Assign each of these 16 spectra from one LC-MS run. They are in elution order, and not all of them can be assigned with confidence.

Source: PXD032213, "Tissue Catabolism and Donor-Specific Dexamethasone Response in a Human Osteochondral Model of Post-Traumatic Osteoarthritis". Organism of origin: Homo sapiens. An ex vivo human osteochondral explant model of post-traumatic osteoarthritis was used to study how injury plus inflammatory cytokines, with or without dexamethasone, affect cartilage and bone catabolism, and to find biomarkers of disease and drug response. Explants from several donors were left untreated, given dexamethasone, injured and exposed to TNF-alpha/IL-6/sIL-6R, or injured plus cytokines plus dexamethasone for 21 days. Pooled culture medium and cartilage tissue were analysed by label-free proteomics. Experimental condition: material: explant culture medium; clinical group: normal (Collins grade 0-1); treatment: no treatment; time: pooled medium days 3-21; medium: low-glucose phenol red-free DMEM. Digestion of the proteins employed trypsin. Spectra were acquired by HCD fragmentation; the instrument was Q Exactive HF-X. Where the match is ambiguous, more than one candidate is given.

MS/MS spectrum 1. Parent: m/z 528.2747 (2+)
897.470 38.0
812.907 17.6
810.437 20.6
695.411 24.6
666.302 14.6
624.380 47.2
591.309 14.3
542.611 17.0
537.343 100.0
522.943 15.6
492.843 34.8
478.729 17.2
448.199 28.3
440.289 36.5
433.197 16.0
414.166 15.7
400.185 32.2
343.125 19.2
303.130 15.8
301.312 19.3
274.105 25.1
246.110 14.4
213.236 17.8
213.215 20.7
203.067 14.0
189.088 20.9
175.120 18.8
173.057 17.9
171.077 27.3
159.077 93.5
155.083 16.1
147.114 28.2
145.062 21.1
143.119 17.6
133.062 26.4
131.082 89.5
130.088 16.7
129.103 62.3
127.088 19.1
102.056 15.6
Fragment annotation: 129.103 (y1-H2O); 130.088 (y1-NH3); 131.082 (a2); 147.114 (y1); 159.077 (b2); 203.067 (int. SD); 246.110 (b3); 274.105 (int. ASD); 343.125 (b4-H2O); 414.166 (b5-H2O); 440.289 (y4); 537.343 (y5); 624.380 (y6); 695.411 (y7); 810.437 (y8); 897.470 (y9)
Proposed peptide: SASDASPPPVK
Posterior probability: 99%
Chemical formula: C45H74N12O17
Explained intensity: 57%
Taxon: Homo sapiens
Observed mass: 1054.535 Da

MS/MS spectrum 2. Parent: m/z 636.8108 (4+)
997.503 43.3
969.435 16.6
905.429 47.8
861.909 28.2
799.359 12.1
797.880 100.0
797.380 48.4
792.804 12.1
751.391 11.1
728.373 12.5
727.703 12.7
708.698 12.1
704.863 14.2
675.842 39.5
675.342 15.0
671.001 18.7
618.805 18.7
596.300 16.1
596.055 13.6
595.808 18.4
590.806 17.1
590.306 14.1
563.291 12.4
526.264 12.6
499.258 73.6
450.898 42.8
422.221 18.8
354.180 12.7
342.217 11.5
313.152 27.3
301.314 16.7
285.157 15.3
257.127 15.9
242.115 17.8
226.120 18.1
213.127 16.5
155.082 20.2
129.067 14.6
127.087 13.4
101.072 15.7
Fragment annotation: 101.072 (immonium Q); 226.120 (int. GPA); 257.127 (int. QGA); 354.180 (int. AGPQ); 422.221 (y8 2+); 450.898 (y14 3+); 499.258 (y10 2+); 526.264 (y11-NH3 2+); 563.291 (y12 2+); 618.805 (y13-NH3 2+); 675.342 (y6); 675.842 (y14 2+); 728.373 (y7-H2O); 799.359 (b8); 969.435 (b10); 997.503 (y10)
Proposed peptide: GEQGP[+15.9949]KGEP[+15.9949]GPAGPQGAPGPAGEEGKR
Posterior probability: 35%
Observed mass: 2543.214 Da

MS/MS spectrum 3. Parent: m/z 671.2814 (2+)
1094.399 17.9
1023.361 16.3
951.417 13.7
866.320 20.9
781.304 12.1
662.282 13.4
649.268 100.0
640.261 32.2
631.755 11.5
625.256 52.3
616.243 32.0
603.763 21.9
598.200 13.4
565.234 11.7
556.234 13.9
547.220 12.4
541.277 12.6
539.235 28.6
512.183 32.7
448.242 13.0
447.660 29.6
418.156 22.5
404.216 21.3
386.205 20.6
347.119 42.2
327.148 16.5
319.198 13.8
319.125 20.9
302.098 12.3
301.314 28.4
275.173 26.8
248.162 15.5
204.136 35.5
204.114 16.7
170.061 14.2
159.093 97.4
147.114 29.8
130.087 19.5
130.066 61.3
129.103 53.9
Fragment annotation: 129.103 (y1-H2O); 130.087 (y1-NH3); 147.114 (y1); 159.093 (immonium W); 248.162 (y2); 319.125 (a2); 319.198 (y3); 347.119 (b2); 418.156 (b3); 447.660 (b7 2+); 448.242 (y4); 512.183 (b8 2+); 1023.361 (b8); 1094.399 (b9)
Proposed peptide: WC[+57.0215]AVSEHEATK, carrying an aluminium ion in place of three protons (+23.958 Da) at an undetermined site
Posterior probability: 90%
Taxon: Homo sapiens
Observed mass: 1340.548 Da

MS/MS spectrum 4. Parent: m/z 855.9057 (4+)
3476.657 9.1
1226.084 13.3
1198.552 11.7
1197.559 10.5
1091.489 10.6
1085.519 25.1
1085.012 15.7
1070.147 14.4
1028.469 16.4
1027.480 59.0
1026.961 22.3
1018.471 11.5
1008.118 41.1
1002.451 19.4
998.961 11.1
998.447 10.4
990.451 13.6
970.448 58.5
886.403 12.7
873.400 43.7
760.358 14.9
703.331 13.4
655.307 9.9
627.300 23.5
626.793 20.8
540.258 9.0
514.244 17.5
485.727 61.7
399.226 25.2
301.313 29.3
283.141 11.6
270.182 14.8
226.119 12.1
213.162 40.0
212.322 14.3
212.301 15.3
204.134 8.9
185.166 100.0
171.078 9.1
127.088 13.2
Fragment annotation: none
Proposed peptide: no confident match
Observed mass: 3419.594 Da

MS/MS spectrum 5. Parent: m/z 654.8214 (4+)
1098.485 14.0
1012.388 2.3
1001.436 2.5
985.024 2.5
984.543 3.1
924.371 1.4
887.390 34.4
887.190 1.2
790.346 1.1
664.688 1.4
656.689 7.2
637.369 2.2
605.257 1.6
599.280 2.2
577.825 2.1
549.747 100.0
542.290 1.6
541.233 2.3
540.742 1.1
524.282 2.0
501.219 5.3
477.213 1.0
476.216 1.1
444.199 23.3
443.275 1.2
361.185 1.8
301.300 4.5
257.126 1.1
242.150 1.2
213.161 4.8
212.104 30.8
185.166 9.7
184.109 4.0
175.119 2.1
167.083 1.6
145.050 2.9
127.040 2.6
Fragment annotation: 184.109 (int. PN-CO); 185.166 (int. LV-CO); 212.104 (int. PN); 213.161 (int. LV); 444.199 (y8 2+); 501.219 (y9 2+); 540.742 (y10-H2O 2+); 541.233 (y10-NH3 2+); 549.747 (y10 2+); 887.390 (y8); 1001.436 (y9); 1098.485 (y10)
Proposed peptide: GQVDLVDTM[+15.9949]AFLVIPNSTRDDSGK plus a sodium ion in place of a proton (+21.982 Da), site not determined
Posterior probability: 40%
Observed mass: 2615.256 Da

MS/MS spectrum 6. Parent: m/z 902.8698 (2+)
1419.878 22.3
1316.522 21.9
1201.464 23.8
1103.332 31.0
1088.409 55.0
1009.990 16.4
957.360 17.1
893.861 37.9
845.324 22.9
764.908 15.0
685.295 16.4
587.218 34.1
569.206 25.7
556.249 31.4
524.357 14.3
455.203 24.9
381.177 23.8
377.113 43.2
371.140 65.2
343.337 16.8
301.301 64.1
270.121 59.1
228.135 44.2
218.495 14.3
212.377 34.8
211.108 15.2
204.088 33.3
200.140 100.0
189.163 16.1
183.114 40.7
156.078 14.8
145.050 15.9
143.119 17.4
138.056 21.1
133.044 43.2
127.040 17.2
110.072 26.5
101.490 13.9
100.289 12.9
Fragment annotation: 110.072 (immonium H); 133.044 (immonium C(cam)); 200.140 (a2); 211.108 (b2-NH3); 228.135 (b2); 270.121 (y2); 371.140 (b3-NH3); 377.113 (int. C[+57.0215]TD); 455.203 (y4); 556.249 (y5); 587.218 (b5-NH3); 685.295 (y6); 845.324 (y7); 893.861 (p-H2O 2+); 1088.409 (y9); 1316.522 (y11)
Proposed peptide: QVC[+57.0215]TDINEC[+57.0215]ETGQHN
Posterior probability: 99%
Chemical formula: C69H109N23O30S2
Explained intensity: 55%
Taxon: Homo sapiens
Observed mass: 1803.725 Da

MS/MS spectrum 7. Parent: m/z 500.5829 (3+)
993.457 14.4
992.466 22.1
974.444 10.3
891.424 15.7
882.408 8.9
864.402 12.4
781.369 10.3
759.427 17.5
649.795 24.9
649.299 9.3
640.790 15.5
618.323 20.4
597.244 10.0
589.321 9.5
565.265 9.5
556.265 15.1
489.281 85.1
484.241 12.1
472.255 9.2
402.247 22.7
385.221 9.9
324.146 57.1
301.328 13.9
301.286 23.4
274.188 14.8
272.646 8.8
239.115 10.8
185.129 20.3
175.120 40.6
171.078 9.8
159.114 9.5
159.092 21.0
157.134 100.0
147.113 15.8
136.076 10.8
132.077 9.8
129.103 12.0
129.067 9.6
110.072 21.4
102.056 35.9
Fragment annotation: 102.056 (immonium E); 110.072 (immonium H); 157.134 (a2); 159.092 (immonium W); 175.120 (y1); 185.129 (b2); 239.115 (int. HT); 274.188 (y2); 324.146 (int. WH); 385.221 (y3-NH3); 402.247 (y3); 472.255 (y4-NH3); 489.281 (y4); 556.265 (y10-H2O 2+); 565.265 (y10 2+); 618.323 (y5); 649.299 (y11-H2O 2+); 649.795 (y11-NH3 2+); 781.369 (b7); 864.402 (b8-H2O); 882.408 (b8); 891.424 (y8); 974.444 (y9-H2O); 992.466 (y9); 993.457 (b9-H2O)
Proposed peptide: ALWHTGDTESQVR
Posterior probability: 99%
Chemical formula: C64H98N20O22
Explained intensity: 77%
Taxon: Homo sapiens
Observed mass: 1498.727 Da

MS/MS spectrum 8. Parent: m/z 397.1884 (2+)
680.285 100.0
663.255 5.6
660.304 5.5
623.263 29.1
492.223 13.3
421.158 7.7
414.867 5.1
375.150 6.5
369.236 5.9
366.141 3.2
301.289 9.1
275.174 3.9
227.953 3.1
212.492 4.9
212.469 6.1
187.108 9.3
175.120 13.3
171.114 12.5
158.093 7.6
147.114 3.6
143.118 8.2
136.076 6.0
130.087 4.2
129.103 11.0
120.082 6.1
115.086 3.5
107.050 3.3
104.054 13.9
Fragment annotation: 104.054 (immonium M); 136.076 (immonium Y); 143.118 (a2); 158.093 (y1-NH3); 171.114 (b2); 175.120 (y1); 492.223 (y4); 623.263 (y5); 663.255 (y6-NH3); 680.285 (y6)
Proposed peptide: LGMD[-18.0106]GYR
Posterior probability: 85%
Chemical formula: C34H52N10O10S
Explained intensity: 67%
Taxon: Homo sapiens
Observed mass: 792.362 Da

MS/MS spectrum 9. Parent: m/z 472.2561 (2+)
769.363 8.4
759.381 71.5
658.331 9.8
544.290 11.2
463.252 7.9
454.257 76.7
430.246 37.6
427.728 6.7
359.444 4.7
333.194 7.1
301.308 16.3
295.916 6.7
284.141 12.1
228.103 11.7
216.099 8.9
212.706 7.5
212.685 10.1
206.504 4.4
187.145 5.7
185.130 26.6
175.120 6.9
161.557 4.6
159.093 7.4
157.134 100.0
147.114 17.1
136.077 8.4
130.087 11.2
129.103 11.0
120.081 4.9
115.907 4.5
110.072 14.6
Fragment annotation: 129.103 (y1-H2O); 130.087 (y1-NH3); 147.114 (y1); 157.134 (a2); 159.093 (immonium W); 185.130 (b2); 216.099 (int. TN); 284.141 (int. PW); 333.194 (y2); 427.728 (y7-H2O 2+); 430.246 (y3); 463.252 (p-H2O 2+); 544.290 (y4); 658.331 (y5); 759.381 (y6)
Proposed peptide: ALTNNPWK
Posterior probability: 99%
Chemical formula: C43H66N12O12
Explained intensity: 64%
Taxon: Homo sapiens
Observed mass: 942.498 Da

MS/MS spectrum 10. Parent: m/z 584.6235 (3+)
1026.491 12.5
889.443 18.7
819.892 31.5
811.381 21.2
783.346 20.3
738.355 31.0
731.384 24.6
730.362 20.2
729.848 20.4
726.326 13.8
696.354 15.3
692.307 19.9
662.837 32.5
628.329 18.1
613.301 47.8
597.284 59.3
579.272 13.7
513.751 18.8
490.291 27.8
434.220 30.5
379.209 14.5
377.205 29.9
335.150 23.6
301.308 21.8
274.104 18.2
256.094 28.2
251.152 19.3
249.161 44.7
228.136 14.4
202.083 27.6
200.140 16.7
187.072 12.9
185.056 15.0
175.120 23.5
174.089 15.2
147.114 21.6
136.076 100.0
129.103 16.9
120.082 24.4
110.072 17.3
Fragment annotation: 129.103 (y1-H2O); 136.076 (immonium Y); 147.114 (y1); 249.161 (a2); 377.205 (y3); 490.291 (y4); 729.848 (b12-H2O 2+); 738.355 (y12 2+); 811.381 (y13-NH3 2+); 819.892 (y13 2+)
Proposed peptide: LYERDEDNNLLTEK
Posterior probability: 85%
Chemical formula: C74H118N20O29
Explained intensity: 34%
Taxon: Homo sapiens
Observed mass: 1750.849 Da

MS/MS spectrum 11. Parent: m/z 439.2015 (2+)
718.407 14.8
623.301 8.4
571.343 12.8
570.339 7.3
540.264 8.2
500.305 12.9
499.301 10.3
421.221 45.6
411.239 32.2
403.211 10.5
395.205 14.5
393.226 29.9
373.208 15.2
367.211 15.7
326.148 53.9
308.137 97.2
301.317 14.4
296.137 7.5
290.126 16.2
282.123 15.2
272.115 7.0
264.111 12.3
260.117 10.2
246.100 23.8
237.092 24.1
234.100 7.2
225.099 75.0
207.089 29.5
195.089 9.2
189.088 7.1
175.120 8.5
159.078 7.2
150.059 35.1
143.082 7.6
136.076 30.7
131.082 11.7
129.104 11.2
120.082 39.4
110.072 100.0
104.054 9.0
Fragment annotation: 104.054 (immonium M); 110.072 (immonium H); 150.059 (y1); 195.089 (b2); 237.092 (y2); 540.264 (b5); 623.301 (b6-H2O)
Proposed peptide: HGMTLTSM
Posterior probability: 60%
Observed mass: 876.388 Da

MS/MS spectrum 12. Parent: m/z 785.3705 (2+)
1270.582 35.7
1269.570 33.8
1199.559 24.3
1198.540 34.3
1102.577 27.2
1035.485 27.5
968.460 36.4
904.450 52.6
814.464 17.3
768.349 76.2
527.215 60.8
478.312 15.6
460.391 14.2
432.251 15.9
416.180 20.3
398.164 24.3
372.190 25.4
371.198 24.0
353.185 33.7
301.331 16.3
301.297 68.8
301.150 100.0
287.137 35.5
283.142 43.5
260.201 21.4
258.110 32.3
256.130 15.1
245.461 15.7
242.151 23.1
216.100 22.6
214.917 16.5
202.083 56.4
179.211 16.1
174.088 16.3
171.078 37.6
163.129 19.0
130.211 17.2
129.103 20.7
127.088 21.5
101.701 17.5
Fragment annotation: 129.103 (y1-H2O); 174.088 (a2); 202.083 (b2); 260.201 (y2); 283.142 (b3-H2O); 287.137 (int. QTG); 301.150 (b3); 372.190 (b4); 432.251 (y4); 904.450 (y8); 1035.485 (y9); 1198.540 (y10); 1269.570 (y11); 1270.582 (y11 13C)
Proposed peptide: NSVAYMDQQTGN[+0.9840]LK
Posterior probability: 95%
Chemical formula: C65H104N18O25S
Explained intensity: 42%
Taxon: Homo sapiens
Observed mass: 1568.726 Da

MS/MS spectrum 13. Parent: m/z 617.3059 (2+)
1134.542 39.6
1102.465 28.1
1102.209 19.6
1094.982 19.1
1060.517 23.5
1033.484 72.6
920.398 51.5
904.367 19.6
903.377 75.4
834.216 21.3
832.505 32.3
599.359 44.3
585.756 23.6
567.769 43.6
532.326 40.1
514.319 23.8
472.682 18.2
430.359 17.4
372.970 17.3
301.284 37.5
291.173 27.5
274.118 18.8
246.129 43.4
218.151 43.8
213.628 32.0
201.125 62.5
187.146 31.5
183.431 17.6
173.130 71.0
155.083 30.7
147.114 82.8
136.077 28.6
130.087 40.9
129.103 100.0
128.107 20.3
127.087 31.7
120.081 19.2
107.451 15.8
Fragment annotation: 129.103 (y1-H2O); 130.087 (y1-NH3); 136.077 (immonium Y); 147.114 (y1); 173.130 (a2); 201.125 (b2); 218.151 (y2); 567.769 (y10 2+); 903.377 (b8); 920.398 (y8); 1033.484 (y9); 1134.542 (y10)
Proposed peptide: VTIDSSYDIAK with a sodium ion in place of a proton (+21.982 Da) (unlocalised)
Posterior probability: 90%
Taxon: Homo sapiens
Observed mass: 1232.597 Da

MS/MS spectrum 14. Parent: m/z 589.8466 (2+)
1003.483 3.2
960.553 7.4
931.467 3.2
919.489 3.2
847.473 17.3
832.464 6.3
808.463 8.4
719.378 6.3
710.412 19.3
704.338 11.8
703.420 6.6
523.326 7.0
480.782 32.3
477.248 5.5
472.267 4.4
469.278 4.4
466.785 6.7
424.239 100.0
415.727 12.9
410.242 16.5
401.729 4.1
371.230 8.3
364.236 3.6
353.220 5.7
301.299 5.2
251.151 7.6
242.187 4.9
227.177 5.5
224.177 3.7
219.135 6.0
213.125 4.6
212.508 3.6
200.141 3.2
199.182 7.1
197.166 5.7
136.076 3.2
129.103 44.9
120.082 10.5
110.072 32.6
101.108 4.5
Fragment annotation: 101.108 (a1); 110.072 (immonium H); 199.182 (int. LI-CO); 219.135 (y2); 224.177 (b2-H2O); 227.177 (int. LI); 242.187 (b2); 251.151 (int. LH); 353.220 (b3-H2O); 364.236 (int. LHL); 371.230 (b3); 415.727 (b7-NH3 2+); 424.239 (b7 2+); 469.278 (y4); 472.267 (b8-NH3 2+); 477.248 (int. PELH); 480.782 (b8 2+); 703.420 (int. PELHLI); 710.412 (b6); 808.463 (y7); 847.473 (b7); 919.489 (y8-H2O); 960.553 (b8)
Proposed peptide: KLEPELHLIS
Posterior probability: 99%
Chemical formula: C54H91N13O16
Explained intensity: 68%
Taxon: Homo sapiens
Observed mass: 1177.679 Da

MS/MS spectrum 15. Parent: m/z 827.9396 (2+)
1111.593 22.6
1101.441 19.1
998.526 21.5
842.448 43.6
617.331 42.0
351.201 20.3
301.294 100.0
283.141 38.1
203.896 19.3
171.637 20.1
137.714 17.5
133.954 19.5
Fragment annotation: 283.141 (int. PNA); 617.331 (y5); 842.448 (y7); 998.526 (y9); 1111.593 (y10)
Proposed peptide: FNPNAIGVPQPYLN[-17.0265]K
Posterior probability: 35%
Observed mass: 1653.865 Da

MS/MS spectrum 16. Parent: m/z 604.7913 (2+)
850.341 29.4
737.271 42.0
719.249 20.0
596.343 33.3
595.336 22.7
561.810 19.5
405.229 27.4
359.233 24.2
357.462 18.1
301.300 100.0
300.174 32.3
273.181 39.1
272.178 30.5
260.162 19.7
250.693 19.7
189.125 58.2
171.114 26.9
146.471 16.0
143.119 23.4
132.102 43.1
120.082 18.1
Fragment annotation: 132.102 (y1); 171.114 (y2-H2O); 189.125 (y2); 260.162 (y3); 359.233 (y4); 719.249 (b7-H2O); 737.271 (b7); 850.341 (b8)
Proposed peptide: SAM[+15.9949]C[+57.0215]AEAIVAGL
Posterior probability: 85%
Chemical formula: C49H85N13O18S2
Explained intensity: 40%
Taxon: Homo sapiens
Observed mass: 1207.568 Da